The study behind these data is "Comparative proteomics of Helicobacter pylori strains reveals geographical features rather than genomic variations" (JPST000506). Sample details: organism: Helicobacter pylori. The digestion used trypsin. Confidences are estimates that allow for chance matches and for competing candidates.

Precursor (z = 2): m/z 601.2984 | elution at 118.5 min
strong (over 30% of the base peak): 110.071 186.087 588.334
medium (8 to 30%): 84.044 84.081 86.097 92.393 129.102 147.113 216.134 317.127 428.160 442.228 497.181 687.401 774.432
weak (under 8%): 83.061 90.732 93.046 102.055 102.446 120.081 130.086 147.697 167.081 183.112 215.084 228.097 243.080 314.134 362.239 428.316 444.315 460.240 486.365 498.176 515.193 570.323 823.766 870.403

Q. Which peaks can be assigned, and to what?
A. {"147.113": "y(1) +K", "362.239": "y(3) +SK", "588.334": "y(5) +PE", "687.401": "y(6) +V", "774.432": "y(7) +S", "243.080": "b(2) +[Gln->pyro-Glu]-QM", "428.160": "b(4) +GQ", "515.193": "b(5) +S", "129.102": "y(1)-H2O", "130.086": "y(1)-NH3", "570.323": "y(5)-H2O", "497.181": "b(5)-H2O", "84.044": "a(1)", "215.084": "a(2)", "186.087": "internal GQ", "216.134": "internal SK", "314.134": "internal PES", "317.127": "internal MGQ", "442.228": "internal PESK", "84.081": "Imm-K-NH3", "102.055": "Imm-E"}

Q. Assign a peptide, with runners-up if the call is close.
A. [Gln->pyro-Glu]-QMGQSVPESKK - high

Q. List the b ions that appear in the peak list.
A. b2, b4 and b5.

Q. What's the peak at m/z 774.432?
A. The signal at m/z 774.432 is annotated y(7): the last 7 residues (SVPESKK), charge 1+.